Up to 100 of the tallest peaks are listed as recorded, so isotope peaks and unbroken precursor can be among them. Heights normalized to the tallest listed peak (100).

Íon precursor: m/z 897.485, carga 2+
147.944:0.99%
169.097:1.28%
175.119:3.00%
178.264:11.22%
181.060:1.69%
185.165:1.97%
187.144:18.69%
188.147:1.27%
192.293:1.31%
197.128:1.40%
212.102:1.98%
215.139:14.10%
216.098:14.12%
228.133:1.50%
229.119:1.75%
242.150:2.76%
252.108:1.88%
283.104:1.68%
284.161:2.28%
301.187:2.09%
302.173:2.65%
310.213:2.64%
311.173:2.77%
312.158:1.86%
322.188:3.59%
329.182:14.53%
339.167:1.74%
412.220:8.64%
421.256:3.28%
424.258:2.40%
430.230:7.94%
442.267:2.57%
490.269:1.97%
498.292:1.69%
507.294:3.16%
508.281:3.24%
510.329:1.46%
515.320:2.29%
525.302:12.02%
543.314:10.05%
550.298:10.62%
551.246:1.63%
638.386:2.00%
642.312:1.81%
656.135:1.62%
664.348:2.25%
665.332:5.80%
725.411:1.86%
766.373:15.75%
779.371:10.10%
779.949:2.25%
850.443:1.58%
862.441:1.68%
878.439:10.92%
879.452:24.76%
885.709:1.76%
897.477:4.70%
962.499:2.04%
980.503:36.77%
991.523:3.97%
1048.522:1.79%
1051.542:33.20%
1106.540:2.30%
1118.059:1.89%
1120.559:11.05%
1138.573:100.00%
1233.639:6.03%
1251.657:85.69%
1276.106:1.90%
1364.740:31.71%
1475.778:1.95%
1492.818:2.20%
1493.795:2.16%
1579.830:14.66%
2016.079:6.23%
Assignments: {"175.119": "y1 +R", "322.188": "y2 +F", "421.256": "y3 +V", "550.298": "y4 +E", "665.332": "y5 +D", "766.373": "y6 +T", "879.452": "y7 +L", "980.503": "y8 +T", "1051.542": "y9 +A", "1138.573": "y10 +S", "1251.657": "y11 +L", "1364.740": "y12 +L", "1579.830": "y14 +SQ", "215.139": "b2 +TI", "302.173": "b3 +S", "430.230": "b4 +Q", "543.314": "b5 +L", "962.499": "y8-H2O", "1120.559": "y10-H2O", "1233.639": "y11-H2O", "1475.778": "y13-NH3", "197.128": "b2-H2O", "284.161": "b3-H2O", "412.220": "b4-H2O", "525.302": "b5-H2O", "638.386": "b6-H2O", "187.144": "a2", "515.320": "a5", "216.098": "int SQ", "229.119": "int EV", "242.150": "int QL", "311.173": "int ISQ-H2O", "329.182": "int ISQ", "442.267": "int ISQL", "188.147": "a2 iso1"}
Top hit: TISQLLSATLTDEVFR
Conf.: 99%
Theoretical neutral mass: 1792.9571 Da
Share of listed intensity explained: 82%
Backbone bonds with an ion: 14 of 15
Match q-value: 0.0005
Neutral mass: 1792.955 Da
Peptide ends: one end was not made by the enzyme

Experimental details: Taxonomy: Mus musculus. The sample: strain: EGFP-SSC cell line; material: spermatogonial stem cell lysate; treatment: H3S10ph peptide bait; time: 48 h differentiation co-culture; extract: biotin-streptavidin peptide pull-down, on-bead digest. Digest: trypsin. The instrument used was Orbitrap Fusion Lumos. The peak lists were processed by MaxQuant, which moves fragments of known charge to their 1+ m/z.